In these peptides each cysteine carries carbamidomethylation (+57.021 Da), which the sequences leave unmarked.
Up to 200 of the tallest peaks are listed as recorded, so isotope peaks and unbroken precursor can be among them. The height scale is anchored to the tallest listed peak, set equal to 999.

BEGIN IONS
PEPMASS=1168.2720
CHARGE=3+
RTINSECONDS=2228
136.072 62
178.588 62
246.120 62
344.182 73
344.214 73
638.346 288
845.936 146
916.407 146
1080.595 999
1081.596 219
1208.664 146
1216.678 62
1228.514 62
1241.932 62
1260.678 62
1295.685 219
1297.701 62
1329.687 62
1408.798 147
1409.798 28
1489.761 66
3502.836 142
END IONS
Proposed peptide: WSFEGVEVKDVSLVDYIQISQPVFVPHTAGR 60%; other 40%
Precursor neutral mass: 3501.794 Da
Fragment assignments:
246.120,a2+
638.346,y6+
845.936,b15++
916.407,b8-H2O+
1080.595,y10+
1081.596,y10+ iso1
1208.664,y11+
1295.685,y12+
1408.798,y13+
1409.798,y13+ iso1
3502.836,p+

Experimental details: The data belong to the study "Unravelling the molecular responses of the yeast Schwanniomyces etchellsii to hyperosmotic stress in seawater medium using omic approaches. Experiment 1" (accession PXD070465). Conditions of this sample: organism: Schwanniomyces etchellsii; strain: CECT 11406; material: yeast cells. Protease: trypsin. Note that the instrument was TripleTOF 6600+.